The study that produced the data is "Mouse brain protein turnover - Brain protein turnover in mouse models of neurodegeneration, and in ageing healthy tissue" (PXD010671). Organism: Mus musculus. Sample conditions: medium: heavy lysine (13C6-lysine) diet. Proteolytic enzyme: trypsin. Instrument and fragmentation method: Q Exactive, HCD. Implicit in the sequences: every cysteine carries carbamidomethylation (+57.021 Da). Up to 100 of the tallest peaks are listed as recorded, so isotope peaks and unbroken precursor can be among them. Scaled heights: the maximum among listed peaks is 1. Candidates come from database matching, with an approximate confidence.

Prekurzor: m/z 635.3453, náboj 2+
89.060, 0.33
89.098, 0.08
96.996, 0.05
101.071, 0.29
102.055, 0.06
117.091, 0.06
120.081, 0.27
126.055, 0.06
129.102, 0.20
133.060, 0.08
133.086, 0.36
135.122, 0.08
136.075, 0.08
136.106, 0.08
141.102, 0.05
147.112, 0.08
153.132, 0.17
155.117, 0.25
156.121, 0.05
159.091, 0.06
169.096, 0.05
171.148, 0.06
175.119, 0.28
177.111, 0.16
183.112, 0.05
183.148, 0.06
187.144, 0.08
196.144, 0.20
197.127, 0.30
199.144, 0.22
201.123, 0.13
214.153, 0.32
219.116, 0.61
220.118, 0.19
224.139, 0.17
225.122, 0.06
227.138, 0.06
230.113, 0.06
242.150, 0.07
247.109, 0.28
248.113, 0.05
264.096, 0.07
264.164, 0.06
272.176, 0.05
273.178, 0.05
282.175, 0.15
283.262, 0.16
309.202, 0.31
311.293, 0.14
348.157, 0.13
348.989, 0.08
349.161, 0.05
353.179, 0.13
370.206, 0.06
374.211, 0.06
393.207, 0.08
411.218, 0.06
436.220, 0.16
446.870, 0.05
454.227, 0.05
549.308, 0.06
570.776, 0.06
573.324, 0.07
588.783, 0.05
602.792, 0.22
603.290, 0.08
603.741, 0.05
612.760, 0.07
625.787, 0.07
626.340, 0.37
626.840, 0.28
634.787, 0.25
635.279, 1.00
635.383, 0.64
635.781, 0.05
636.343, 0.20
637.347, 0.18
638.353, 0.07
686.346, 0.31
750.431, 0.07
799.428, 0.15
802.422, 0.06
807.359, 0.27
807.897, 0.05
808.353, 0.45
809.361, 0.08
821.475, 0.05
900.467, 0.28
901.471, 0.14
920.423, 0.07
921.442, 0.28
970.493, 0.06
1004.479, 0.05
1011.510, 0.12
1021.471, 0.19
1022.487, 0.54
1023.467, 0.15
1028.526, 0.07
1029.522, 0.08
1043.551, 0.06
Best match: QLQTLFQEEK[+6.0201], almost certain, 99%
Molecular formula: C50[13C]6H90N14O19; Error: +4.1 ppm; Source protein: UDP-glucose:glycoprotein glucosyltransferase 1 (Uggt1, Q6P5E4); Position in protein: 1522-1531; Measured neutral mass: 1268.676 Da
Peak assignments: 101.07 (a1+) | 102.06 (immonium E) | 120.08 (immonium F) | 135.12 (y1-H2O+) | 136.11 (y1-NH3+) | 153.13 (y1+) | 214.15 (a2+) | 224.14 (b2-H2O+) | 225.12 (b2-NH3+) | 242.15 (b2+) | 264.16 (y2-H2O+) | 282.18 (y2+) | 353.18 (b3-NH3+) | 370.21 (b3+) | 393.21 (y3-H2O+) | 411.22 (y3+) | 454.23 (b4-NH3+) | 626.34 (p-H2O++) | 626.84 (p-H2O++ isotope) | 686.35 (y5+) | 799.43 (y6+) | 900.47 (y7+) | 901.47 (y7+ isotope) | 970.49 (b8-H2O+) | 1011.51 (y8-NH3+) | 1028.53 (y8+) | 1029.52 (y8+ isotope)